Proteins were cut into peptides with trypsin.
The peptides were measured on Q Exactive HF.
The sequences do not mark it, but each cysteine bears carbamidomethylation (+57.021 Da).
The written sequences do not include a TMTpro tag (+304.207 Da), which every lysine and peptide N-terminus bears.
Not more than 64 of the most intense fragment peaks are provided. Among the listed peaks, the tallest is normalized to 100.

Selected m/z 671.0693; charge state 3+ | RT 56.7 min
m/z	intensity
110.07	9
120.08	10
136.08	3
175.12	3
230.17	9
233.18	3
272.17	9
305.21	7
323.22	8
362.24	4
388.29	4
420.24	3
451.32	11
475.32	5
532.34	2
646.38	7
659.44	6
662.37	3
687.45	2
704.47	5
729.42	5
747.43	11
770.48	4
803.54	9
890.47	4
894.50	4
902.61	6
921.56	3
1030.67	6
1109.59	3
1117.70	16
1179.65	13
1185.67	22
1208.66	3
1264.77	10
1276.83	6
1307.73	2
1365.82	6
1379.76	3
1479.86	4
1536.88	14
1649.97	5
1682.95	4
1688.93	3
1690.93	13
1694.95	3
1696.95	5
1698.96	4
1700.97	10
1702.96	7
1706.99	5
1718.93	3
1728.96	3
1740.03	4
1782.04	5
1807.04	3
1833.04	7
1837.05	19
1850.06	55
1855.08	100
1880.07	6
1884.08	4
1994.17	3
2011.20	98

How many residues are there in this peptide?
It has 13 residues.

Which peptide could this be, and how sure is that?
1. GIGNTFSQVVKPR | high

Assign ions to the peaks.
175.12 -> y1 | 272.17 -> y2 | 704.47 -> y3 | 803.54 -> y4 | 902.61 -> y5 | 1030.67 -> y6 | 1117.70 -> y7 | 1264.77 -> y8 | 1365.82 -> y9 | 1479.86 -> y10 | 1536.88 -> y11 | 1649.97 -> y12 | 362.24 -> b1 | 475.32 -> b2 | 532.34 -> b3 | 646.38 -> b4 | 747.43 -> b5 | 894.50 -> b6 | 1109.59 -> b8 | 1208.66 -> b9 | 1307.73 -> b10 | 1740.03 -> b11 | 687.45 -> y3-NH3 | 729.42 -> b5-H2O | 2011.20 -> parent | 120.08 -> F immonium | 305.21 -> cleaved tag

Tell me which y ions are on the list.
y1, y2, y3, y4, y5, y6, y7, y8, y9, y10, y11 and y12.